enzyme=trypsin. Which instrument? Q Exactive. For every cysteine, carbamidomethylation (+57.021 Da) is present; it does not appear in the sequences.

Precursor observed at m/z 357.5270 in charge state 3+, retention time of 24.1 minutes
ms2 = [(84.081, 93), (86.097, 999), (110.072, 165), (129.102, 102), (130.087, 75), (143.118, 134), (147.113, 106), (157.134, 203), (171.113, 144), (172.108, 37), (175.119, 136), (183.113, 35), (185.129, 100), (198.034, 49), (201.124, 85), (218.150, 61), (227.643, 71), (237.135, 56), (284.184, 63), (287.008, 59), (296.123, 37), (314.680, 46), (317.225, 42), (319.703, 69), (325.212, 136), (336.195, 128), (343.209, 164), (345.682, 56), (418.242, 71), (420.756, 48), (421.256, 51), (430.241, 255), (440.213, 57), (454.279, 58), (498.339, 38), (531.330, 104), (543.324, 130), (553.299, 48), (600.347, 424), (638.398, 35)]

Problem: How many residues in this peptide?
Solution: Peptide length = 10 residues.

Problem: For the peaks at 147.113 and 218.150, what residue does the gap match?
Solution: The residue mass of alanine (A) is 71.037, which matches the gap of 71.037.

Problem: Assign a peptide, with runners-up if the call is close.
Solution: {"M(ox)GDLALHVAK": 0.99}

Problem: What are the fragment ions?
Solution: imm. K-NH3 84.081; imm. L/I 86.097; imm. H 110.072; y1-H2O 129.102; y1-NH3 130.087; y1 147.113; y2-NH3 201.124; y2 218.150; y4²⁺ 227.643; y5²⁺ 284.184; y6²⁺ 319.703; precursor-CH4SO³⁺ 336.195; internal ALHV 421.256; b5-CH4SO 440.213; y4 454.279; b6-CH4SO 553.299; y6 638.398